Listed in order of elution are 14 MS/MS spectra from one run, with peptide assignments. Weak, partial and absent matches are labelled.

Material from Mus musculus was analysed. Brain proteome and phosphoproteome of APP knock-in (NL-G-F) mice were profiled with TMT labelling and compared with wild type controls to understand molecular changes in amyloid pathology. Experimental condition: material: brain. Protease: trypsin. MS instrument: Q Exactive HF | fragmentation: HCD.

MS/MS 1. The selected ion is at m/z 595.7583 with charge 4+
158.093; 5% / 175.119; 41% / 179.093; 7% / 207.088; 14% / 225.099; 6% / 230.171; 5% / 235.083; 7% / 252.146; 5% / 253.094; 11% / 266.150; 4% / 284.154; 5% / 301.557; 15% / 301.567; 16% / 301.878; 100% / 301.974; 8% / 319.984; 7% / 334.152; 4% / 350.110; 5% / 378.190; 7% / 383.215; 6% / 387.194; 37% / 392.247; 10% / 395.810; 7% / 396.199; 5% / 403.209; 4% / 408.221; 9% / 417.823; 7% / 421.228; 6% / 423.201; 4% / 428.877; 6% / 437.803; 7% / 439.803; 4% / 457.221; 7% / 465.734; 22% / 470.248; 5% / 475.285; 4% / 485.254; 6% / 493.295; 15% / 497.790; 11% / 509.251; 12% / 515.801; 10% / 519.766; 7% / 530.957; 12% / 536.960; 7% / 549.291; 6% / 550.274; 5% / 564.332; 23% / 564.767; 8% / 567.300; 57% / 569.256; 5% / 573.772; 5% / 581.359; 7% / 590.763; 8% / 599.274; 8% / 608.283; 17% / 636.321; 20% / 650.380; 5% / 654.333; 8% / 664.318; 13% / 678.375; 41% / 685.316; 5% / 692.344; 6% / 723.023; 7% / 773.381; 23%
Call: [TMTpro]-STANHDSES[Phospho]PVHS[Phospho]PSAHR
Confidence: 0.95
Could also be: none found
Theoretical neutral mass: 2378.9967 Da; Precursor error: +3.1 ppm
Fragment matches:
ion	m/z
y1	175.119
y3	383.215
y4	470.248
y5	567.300
y5++	284.154
b1	392.247
b2	493.295
b3	564.332
b4	678.375
b5++	408.221
b6++	465.734
b7++	509.251
b8++	573.772
y1-NH3	158.093
y5-H2O	549.291
y5-NH3	550.274
y6-H3PO4	636.321
y7-H3PO4	773.381
y7-H3PO4++	387.194
y9-H3PO4++	485.254
b2-H2O	475.285
b6-NH3++	457.221
b8-H2O++	564.767
b9-H3PO4++	608.283
a4	650.380
internal HD-CO	225.099
internal HD	253.094

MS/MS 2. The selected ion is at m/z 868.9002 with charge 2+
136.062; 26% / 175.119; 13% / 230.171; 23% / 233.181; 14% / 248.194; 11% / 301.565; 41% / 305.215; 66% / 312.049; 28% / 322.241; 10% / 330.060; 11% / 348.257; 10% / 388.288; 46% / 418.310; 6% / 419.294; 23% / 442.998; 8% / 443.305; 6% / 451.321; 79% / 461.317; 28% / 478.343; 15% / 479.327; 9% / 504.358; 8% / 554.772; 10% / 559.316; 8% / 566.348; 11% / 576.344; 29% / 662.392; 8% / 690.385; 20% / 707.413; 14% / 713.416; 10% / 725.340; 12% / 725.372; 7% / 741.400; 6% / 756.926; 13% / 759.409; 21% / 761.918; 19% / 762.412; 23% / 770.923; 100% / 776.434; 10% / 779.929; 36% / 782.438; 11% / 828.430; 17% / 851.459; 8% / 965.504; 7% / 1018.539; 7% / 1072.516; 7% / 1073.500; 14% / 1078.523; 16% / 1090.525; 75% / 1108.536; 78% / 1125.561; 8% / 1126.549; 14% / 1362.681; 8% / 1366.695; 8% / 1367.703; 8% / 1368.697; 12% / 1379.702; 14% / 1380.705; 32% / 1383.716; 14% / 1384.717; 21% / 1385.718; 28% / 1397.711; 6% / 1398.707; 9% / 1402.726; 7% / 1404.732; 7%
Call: [TMTpro]-RDNS[Phospho]S[Phospho]FDK[TMTpro]
Confidence: 0.99
Could also be: none found
Theoretical neutral mass: 1735.7829 Da; Precursor error: +1.7 ppm
Fragment matches:
ion	m/z
y1	451.321
y2	566.348
y3	713.416
b1	461.317
b2	576.344
b3	690.385
y4-H3PO4	782.438
b2-NH3	559.316
b4-H3PO4	759.409
a3	662.392
intact tag	305.215

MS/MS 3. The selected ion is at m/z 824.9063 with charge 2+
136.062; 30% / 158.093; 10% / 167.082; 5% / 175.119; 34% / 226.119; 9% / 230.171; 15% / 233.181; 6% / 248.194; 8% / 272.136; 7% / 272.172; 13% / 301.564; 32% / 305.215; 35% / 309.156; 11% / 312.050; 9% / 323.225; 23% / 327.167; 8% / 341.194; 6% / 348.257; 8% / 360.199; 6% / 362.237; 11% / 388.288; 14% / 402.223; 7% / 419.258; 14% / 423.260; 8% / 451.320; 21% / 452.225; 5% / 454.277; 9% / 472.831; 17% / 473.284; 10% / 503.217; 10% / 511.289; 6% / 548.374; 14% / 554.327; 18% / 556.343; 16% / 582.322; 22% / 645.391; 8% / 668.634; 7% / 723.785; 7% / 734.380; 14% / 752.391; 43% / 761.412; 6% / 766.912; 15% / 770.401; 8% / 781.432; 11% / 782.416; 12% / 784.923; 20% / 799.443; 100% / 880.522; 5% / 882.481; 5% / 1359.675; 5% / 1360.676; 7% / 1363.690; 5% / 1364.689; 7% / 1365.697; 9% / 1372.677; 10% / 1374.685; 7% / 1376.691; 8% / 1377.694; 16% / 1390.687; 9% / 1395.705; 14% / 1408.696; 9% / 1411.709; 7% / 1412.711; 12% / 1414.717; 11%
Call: [TMTpro]-GGYST[Phospho]PQTLANR
Confidence: 0.95
Could also be: none found
Theoretical neutral mass: 1647.7942 Da; Precursor error: +2.3 ppm
Fragment matches:
ion	m/z
y1	175.119
y3	360.199
y4	473.284
y7	799.443
b1	362.237
b2	419.258
b3	582.322
y1-NH3	158.093
y2-NH3	272.136
y7-H2O	781.432
y7-NH3	782.416
y8-H3PO4	882.481
b5-H3PO4	752.391
a3	554.327
internal PQT-H2O	309.156
internal PQT	327.167
internal PQTLA	511.289
intact tag	305.215

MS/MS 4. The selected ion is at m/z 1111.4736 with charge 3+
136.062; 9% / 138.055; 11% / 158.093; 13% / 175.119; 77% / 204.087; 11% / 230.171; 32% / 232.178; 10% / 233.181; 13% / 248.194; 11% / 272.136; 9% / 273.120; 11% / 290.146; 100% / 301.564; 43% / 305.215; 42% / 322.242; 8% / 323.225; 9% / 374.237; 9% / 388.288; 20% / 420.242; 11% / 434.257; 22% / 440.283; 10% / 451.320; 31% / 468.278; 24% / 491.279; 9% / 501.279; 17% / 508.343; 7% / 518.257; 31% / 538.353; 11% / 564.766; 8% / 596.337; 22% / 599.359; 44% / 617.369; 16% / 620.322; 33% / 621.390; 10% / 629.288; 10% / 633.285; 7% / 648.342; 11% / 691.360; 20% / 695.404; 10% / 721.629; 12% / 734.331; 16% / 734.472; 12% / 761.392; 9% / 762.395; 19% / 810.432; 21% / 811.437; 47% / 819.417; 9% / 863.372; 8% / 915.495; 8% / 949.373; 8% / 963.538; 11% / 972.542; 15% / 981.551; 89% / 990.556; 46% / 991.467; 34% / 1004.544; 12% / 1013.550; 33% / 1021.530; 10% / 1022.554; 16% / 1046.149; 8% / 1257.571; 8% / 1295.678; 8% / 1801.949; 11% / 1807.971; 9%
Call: [TMTpro]-EGEAAGGDHETES[Phospho]TS[Phospho]DK[TMTpro]ETDIDDR
Confidence: 0.25
Could also be: [TMTpro]-EGEAAGGDHET[Phospho]ESTS[Phospho]DK[TMTpro]ETDIDDR (0.20); [TMTpro]-EGEAAGGDHETEST[Phospho]S[Phospho]DK[TMTpro]ETDIDDR (0.15); [TMTpro]-EGEAAGGDHETES[Phospho]T[Phospho]SDK[TMTpro]ETDIDDR (0.15)
Too few site-determining ions to place the modification firmly.
Fragment matches, assuming the first:
ion	m/z
y1	175.119
y2	290.146
y4	518.257
y5	633.285
y6	734.331
y7	863.372
y8	1295.678
y8++	648.342
b1	434.257
b2	491.279
b3	620.322
b4	691.360
b5	762.395
b6	819.417
b8	991.467
b9++	564.766
b10	1257.571
b10++	629.288
y1-NH3	158.093
y2-H2O	272.136
y2-NH3	273.120
intact tag	305.215

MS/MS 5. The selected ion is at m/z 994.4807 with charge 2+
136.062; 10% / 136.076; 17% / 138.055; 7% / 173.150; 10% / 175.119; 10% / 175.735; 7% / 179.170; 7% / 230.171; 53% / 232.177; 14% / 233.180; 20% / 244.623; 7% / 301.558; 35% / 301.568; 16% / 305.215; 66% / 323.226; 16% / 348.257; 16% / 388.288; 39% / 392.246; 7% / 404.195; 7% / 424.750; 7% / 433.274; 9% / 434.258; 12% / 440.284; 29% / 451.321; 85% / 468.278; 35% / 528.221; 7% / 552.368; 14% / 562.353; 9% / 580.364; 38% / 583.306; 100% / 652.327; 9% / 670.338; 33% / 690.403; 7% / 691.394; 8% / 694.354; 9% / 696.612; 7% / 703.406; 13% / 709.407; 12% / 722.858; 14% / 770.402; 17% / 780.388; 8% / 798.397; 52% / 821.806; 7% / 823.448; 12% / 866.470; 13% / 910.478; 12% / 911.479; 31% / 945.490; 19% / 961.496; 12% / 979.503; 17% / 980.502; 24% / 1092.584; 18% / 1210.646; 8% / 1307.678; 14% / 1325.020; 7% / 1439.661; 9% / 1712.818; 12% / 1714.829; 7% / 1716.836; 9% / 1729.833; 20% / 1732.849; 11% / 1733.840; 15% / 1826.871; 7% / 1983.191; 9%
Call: [TMTpro]-YDSQLS[Phospho]SNEEK[TMTpro]
Confidence: 0.98
Could also be: none found
Theoretical neutral mass: 1986.9433 Da; Precursor error: +1.8 ppm
Fragment matches:
ion	m/z
y1	451.321
y2	580.364
y3	709.407
y4	823.448
y5	910.478
b1	468.278
b2	583.306
b3	670.338
b4	798.397
b5	911.479
y2-H2O	562.353
y3-H2O	691.394
y6-H3PO4	979.503
y7-H3PO4	1092.584
y9-H3PO4	1307.678
b3-H2O	652.327
b4-H2O	780.388
b6-H3PO4	980.502
b10-H3PO4	1439.661
a1	440.284
a4	770.402
parent-H3PO4++	945.490
immonium Y	136.076
intact tag	305.215

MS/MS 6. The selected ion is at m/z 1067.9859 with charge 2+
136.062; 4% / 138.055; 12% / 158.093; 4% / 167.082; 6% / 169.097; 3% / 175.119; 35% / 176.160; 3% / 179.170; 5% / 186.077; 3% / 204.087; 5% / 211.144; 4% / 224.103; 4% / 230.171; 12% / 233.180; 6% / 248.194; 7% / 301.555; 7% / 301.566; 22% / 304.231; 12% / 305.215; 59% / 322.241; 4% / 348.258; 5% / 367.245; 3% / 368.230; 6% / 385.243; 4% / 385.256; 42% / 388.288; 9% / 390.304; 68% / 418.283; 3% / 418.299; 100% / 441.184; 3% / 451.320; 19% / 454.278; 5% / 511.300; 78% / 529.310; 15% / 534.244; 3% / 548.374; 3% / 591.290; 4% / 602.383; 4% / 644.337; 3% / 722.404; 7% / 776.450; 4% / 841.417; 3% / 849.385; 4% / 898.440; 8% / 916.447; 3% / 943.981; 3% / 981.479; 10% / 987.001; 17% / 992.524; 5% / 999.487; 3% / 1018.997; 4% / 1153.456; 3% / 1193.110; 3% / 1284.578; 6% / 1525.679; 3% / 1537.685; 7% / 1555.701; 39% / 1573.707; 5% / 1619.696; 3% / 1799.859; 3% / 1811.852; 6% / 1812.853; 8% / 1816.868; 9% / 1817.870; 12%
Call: [TMTpro]-LPSSSSEM[Oxidation]GSQDGS[Phospho]PLR
Confidence: 0.80
Could also be: [TMTpro]-LPSSSSEM[Oxidation]GS[Phospho]QDGSPLR (0.15)
Too few site-determining ions to place the modification firmly.
Fragment matches, assuming the first:
ion	m/z
y1	175.119
y3	385.256
b1	418.299
b3	602.383
b5	776.450
b7	992.524
y1-NH3	158.093
y3-H2O	367.245
y3-NH3	368.230
y4-H3PO4	454.278
y4-H2O	534.244
y5-H3PO4	511.300
y8-H3PO4	841.417
y9-H3PO4	898.440
y16-H3PO4	1619.696
a1	390.304
parent-H3PO4++	1018.997
internal PL	211.144
intact tag	305.215

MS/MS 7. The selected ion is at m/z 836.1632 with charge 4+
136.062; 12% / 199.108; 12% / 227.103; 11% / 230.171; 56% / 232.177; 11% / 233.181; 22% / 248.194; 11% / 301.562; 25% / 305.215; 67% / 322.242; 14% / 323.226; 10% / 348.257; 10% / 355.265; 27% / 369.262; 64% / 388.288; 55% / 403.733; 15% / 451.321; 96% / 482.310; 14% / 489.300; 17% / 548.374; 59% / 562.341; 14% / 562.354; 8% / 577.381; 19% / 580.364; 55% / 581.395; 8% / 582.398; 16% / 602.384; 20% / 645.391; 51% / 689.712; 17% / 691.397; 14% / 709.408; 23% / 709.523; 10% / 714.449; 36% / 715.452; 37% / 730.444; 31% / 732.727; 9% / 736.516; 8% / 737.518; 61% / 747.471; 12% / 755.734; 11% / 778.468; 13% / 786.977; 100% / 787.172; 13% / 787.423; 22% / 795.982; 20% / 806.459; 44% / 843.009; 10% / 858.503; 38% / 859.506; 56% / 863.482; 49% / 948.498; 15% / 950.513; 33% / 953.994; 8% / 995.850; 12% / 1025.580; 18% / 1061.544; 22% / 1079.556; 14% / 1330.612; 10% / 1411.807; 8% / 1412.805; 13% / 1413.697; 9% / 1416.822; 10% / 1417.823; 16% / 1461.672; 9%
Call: [TMTpro]-K[TMTpro]PESSK[TMTpro]DS[Phospho]S[Phospho]EDESGPEEK[TMTpro]
Confidence: 0.60
Could also be: [TMTpro]-K[TMTpro]PES[Phospho]SK[TMTpro]DS[Phospho]SEDESGPEEK[TMTpro] (0.10); [TMTpro]-K[TMTpro]PESS[Phospho]K[TMTpro]DS[Phospho]SEDESGPEEK[TMTpro] (0.10); [TMTpro]-K[TMTpro]PES[Phospho]S[Phospho]K[TMTpro]DSSEDESGPEEK[TMTpro] (0.10)
Too few site-determining ions to place the modification firmly.
Fragment matches, assuming the first:
ion	m/z
y1	451.321
y2	580.364
y3	709.408
y4	806.459
y4++	403.733
y5	863.482
y6	950.513
y7	1079.556
b1	737.518
b1++	369.262
b3++	482.310
b7++	843.009
b7+++	562.341
y2-H2O	562.354
y3-H2O	691.397
y7-H2O	1061.544
a1	709.523
internal PESSK[TMTpro]D	948.498
intact tag	305.215

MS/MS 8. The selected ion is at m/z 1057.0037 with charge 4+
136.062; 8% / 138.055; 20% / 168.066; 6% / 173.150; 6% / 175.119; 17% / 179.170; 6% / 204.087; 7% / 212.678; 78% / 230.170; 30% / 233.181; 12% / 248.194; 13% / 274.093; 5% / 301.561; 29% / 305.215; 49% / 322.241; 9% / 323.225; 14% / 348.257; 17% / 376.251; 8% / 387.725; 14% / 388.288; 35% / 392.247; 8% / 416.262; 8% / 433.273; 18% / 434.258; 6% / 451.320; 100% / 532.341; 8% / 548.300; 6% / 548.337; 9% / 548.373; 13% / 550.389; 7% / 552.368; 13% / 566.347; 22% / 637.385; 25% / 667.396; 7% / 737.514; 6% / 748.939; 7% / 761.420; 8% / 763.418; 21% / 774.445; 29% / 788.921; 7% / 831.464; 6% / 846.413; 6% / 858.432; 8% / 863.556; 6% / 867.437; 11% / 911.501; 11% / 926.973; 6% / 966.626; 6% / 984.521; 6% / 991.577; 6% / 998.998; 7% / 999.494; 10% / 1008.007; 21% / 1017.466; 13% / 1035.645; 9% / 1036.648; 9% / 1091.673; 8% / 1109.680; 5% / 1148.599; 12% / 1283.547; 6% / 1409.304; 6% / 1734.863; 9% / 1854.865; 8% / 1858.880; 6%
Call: [TMTpro]-K[TMTpro]GS[Phospho]LDS[Phospho]DNDDEK[TMTpro]DPQHSSNATHHADK[TMTpro]
Confidence: 0.30
Could also be: [TMTpro]-K[TMTpro]GSLDS[Phospho]DNDDEK[TMTpro]DPQHS[Phospho]SNATHHADK[TMTpro] (0.15); [TMTpro]-K[TMTpro]GSLDS[Phospho]DNDDEK[TMTpro]DPQHSS[Phospho]NATHHADK[TMTpro] (0.15); [TMTpro]-K[TMTpro]GSLDS[Phospho]DNDDEK[TMTpro]DPQHSSNAT[Phospho]HHADK[TMTpro] (0.10)
Too few site-determining ions to place the modification firmly.
Fragment matches, assuming the first:
ion	m/z
y1	451.320
y2	566.347
y3	637.385
y4	774.445
y4++	387.725
y5	911.501
y13++	867.437
b1	737.514
y2-H2O	548.337
y13-H2O++	858.432
b3-H3PO4	863.556
b5-H3PO4	1091.673
intact tag	305.215

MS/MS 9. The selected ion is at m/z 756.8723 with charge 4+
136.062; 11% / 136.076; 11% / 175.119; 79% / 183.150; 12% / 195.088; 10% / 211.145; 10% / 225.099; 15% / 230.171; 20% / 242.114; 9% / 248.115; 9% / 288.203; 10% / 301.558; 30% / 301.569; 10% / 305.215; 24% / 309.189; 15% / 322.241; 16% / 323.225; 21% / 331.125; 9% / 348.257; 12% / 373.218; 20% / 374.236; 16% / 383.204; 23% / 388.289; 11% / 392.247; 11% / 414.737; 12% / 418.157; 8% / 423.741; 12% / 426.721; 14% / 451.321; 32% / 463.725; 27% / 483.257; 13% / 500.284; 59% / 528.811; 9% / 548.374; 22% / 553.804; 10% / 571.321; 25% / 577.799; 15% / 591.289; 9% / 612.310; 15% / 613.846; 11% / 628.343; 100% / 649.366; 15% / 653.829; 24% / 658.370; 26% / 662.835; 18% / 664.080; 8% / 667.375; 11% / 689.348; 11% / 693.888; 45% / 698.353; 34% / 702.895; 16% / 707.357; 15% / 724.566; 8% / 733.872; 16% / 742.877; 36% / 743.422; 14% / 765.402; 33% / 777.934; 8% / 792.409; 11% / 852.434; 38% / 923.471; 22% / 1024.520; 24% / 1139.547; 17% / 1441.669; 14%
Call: [TMTpro]-SRS[Phospho]QTPLSTAAVSSQDTASHGAPLDR
Confidence: 0.75
Could also be: [TMTpro]-S[Phospho]RSQTPLSTAAVSSQDTASHGAPLDR (0.20)
Too few site-determining ions to place the modification firmly.
Fragment matches, assuming the first:
ion	m/z
y1	175.119
y4	500.284
y5	571.321
y6	628.343
y7	765.402
y7++	383.204
y8	852.434
y8++	426.721
y9	923.471
y10	1024.520
y11	1139.547
y14	1441.669
b1	392.247
b7++	577.799
b10++	707.357
b11++	742.877
b12++	792.409
y4-NH3	483.257
b3-H3PO4++	309.189
b4-H3PO4++	373.218
b5-H3PO4++	423.741
b5-H2O++	463.725
b7-H3PO4++	528.811
b8-H2O++	612.310
b9-H2O++	662.835
b10-H3PO4++	658.370
b10-H2O++	698.353
b11-H3PO4++	693.888
b11-H2O++	733.872
b12-H3PO4++	743.422
internal PL-CO	183.150
internal HG	195.088
internal PL	211.145
internal SH	225.099
internal SQD	331.125
internal SSQD	418.157
intact tag	305.215

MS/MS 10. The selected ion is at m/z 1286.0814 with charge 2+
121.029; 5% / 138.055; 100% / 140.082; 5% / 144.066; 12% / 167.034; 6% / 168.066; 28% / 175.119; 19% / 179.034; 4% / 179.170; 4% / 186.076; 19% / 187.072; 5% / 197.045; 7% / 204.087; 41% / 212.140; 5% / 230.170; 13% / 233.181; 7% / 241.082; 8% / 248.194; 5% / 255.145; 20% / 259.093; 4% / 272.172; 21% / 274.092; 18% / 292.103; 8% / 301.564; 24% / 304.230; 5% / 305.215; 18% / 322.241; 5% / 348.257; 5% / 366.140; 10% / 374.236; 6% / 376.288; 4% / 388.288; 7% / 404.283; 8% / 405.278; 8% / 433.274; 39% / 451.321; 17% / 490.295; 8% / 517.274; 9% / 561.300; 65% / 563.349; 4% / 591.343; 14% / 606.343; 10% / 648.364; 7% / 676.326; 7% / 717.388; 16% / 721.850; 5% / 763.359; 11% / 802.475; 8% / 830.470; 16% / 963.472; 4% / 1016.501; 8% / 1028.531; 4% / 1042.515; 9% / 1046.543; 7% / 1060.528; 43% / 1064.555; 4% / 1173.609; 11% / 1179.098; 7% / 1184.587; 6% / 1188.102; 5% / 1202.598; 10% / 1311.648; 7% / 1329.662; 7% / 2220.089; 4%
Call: [TMTpro]-QGTGS[Phospho]LSESS[Phospho]IPSISDTSTPR
Confidence: 0.40
Could also be: [TMTpro]-QGTGS[Phospho]LSES[Phospho]SIPSISDTSTPR (0.30); [TMTpro]-QGTGSLS[Phospho]ESS[Phospho]IPSISDTSTPR (0.15); [TMTpro]-QGTGSLS[Phospho]ES[Phospho]SIPSISDTSTPR (0.10)
Too few site-determining ions to place the modification firmly.
Fragment matches, assuming the first:
ion	m/z
y1	175.119
y2	272.172
y5	561.300
y6	676.326
y7	763.359
y9	963.472
y10	1060.528
y11	1173.609
b1	433.274
b2	490.295
b3	591.343
b4	648.364
y2-NH3	255.145
y10-H2O	1042.515
y13-H3PO4	1329.662
b5-H3PO4	717.388
b6-H3PO4	830.470
b8-H3PO4	1046.543
a1	405.278
a3	563.349
intact tag	305.215

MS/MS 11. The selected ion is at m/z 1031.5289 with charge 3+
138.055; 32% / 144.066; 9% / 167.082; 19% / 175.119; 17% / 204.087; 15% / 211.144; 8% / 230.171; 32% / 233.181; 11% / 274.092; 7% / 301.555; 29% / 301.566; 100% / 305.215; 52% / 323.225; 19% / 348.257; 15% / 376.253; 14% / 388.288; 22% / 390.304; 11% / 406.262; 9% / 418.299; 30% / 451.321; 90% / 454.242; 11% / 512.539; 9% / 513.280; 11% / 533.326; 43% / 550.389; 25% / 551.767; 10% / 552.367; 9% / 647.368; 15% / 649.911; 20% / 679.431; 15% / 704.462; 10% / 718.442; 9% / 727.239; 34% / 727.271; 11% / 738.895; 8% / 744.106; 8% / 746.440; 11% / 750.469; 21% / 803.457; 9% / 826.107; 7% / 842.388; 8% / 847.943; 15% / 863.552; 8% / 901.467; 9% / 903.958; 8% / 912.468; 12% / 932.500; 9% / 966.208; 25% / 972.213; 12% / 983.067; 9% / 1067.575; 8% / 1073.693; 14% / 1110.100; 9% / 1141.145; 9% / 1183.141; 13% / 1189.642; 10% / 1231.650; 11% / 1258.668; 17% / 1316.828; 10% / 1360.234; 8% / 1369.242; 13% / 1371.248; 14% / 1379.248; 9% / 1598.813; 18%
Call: [TMTpro]-LDNVGETRS[Phospho]PQDRS[Phospho]PILAEVK[TMTpro]
Confidence: 0.95
Could also be: none found
Theoretical neutral mass: 3091.5601 Da; Precursor error: +1.5 ppm
Fragment matches:
ion	m/z
y1	451.321
y2	550.389
y3	679.431
y4	750.469
y5	863.552
y7	1073.693
b1	418.299
b2	533.326
b3	647.368
b4	746.440
b5	803.457
b6	932.500
b8	1189.642
y9-H3PO4++	649.911
y19-H3PO4++	1231.650
b9-H3PO4	1258.668
b12-H3PO4	1598.813
a1	390.304
a4	718.442
intact tag	305.215

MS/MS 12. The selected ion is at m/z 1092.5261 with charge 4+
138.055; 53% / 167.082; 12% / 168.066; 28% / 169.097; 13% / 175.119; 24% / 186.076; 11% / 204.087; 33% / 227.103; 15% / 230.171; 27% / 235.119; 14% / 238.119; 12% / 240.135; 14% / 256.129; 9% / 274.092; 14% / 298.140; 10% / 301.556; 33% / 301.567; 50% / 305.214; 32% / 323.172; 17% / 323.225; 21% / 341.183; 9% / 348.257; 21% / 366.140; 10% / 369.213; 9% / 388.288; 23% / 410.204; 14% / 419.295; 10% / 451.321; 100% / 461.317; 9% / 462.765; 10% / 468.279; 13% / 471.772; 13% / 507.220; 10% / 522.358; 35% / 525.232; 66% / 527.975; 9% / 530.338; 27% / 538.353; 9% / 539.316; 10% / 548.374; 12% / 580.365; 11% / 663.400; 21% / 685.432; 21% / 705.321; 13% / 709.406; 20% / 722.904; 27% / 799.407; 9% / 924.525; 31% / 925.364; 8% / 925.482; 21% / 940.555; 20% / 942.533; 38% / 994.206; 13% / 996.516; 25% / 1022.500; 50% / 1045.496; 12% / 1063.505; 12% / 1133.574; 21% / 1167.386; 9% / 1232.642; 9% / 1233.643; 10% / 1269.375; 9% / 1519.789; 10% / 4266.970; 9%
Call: [TMTpro]-RS[Phospho]PLSDPPSQDPT[Phospho]PAATPEAPSAISTVVHATDEEK[TMTpro]
Confidence: 0.35
Could also be: [TMTpro]-RS[Phospho]PLSDPPSQDPTPAAT[Phospho]PEAPSAISTVVHATDEEK[TMTpro] (0.25); [TMTpro]-RS[Phospho]PLSDPPS[Phospho]QDPTPAATPEAPSAISTVVHATDEEK[TMTpro] (0.15); [TMTpro]-RS[Phospho]PLSDPPSQDPTPAATPEAPS[Phospho]AISTVVHATDEEK[TMTpro] (0.10)
Too few site-determining ions to place the modification firmly.
Fragment matches, assuming the first:
ion	m/z
y1	451.321
y2	580.365
y3	709.406
y6	996.516
y7	1133.574
y8	1232.642
y11	1519.789
b1	461.317
b5	925.482
b2-H3PO4	530.338
b6-H3PO4	942.533
b6-H2O	1022.500
b6-H3PO4++	471.772
internal APS-H2O	238.119
internal PAA	240.135
internal APS	256.129
internal PEA	298.140
internal PAAT	341.183
internal PSAI	369.213
internal PPSQ	410.204
internal PPSQD	525.232
intact tag	305.214
y8 isotope	1233.643

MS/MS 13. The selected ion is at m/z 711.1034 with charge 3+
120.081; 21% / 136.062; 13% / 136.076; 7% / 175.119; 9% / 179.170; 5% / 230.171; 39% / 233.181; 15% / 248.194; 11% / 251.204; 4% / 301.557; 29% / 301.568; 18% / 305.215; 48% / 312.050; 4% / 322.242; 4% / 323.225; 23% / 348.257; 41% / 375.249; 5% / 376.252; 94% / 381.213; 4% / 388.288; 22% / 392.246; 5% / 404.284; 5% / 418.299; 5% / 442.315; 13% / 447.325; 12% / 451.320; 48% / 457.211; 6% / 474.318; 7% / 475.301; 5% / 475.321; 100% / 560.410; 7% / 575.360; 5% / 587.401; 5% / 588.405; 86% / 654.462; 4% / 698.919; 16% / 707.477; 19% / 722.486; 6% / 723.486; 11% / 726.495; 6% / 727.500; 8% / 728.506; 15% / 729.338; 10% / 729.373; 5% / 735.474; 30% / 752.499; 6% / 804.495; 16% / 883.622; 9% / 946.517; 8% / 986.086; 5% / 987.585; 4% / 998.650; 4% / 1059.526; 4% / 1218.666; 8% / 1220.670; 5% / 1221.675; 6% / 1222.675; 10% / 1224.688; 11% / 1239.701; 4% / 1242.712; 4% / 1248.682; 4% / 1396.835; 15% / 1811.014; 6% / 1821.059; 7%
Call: [TMTpro]-ETRIISEDK[TMTpro]K[TMTpro]
Confidence: 0.90
Could also be: none found
Theoretical neutral mass: 2130.2830 Da; Precursor error: +2.5 ppm
Fragment matches:
ion	m/z
y1	451.320
y2	883.622
y2++	442.315
y3	998.650
b4	804.495
b8	1248.682
b6-NH3	987.585
intact tag	305.215

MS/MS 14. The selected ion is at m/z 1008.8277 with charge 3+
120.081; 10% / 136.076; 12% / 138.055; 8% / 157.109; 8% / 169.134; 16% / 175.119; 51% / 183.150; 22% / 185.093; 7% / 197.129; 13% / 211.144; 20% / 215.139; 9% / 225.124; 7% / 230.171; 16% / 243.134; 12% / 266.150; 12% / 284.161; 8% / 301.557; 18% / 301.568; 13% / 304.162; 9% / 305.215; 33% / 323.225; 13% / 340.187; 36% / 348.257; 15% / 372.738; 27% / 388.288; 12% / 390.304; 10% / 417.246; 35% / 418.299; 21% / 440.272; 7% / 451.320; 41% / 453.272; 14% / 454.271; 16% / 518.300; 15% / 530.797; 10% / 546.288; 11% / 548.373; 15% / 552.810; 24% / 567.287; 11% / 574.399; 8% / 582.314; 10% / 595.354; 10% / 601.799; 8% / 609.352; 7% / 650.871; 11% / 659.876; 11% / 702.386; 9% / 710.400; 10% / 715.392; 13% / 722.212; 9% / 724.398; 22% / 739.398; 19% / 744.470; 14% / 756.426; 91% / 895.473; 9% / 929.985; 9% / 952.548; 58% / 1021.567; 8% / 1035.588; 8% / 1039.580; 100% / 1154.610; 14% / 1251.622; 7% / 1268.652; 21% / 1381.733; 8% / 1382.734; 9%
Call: [TMTpro]-IRTS[Phospho]YQS[Phospho]LTELNDSPVPLELER
Confidence: 0.70
Could also be: [TMTpro]-IRT[Phospho]SYQS[Phospho]LTELNDSPVPLELER (0.20)
Too few site-determining ions to place the modification firmly.
Fragment matches, assuming the first:
ion	m/z
y1	175.119
y2	304.162
y3	417.246
y4	546.288
y6	756.426
y8	952.548
y9	1039.580
y10	1154.610
y11	1268.652
y12	1381.733
b1	418.299
b2	574.399
b6++	567.287
y1-H2O	157.109
y6-NH3	739.398
y9-H2O	1021.567
y11-NH3	1251.622
b4-H3PO4	744.470
b4-H3PO4++	372.738
b5-H3PO4++	454.271
b6-H3PO4	1035.588
b6-H3PO4++	518.300
b7-H3PO4++	601.799
a1	390.304
internal PV-CO	169.134
internal PL-CO	183.150
internal SP	185.093
internal PV	197.129
internal PL	211.144
internal LT	215.139
internal EL-H2O	225.124
internal EL	243.134
internal SPV-H2O	266.150
internal SPV	284.161
internal PLE	340.187
internal PLEL	453.272
internal PLELE	582.314
immonium Y	136.076
intact tag	305.215
y12 isotope	1382.734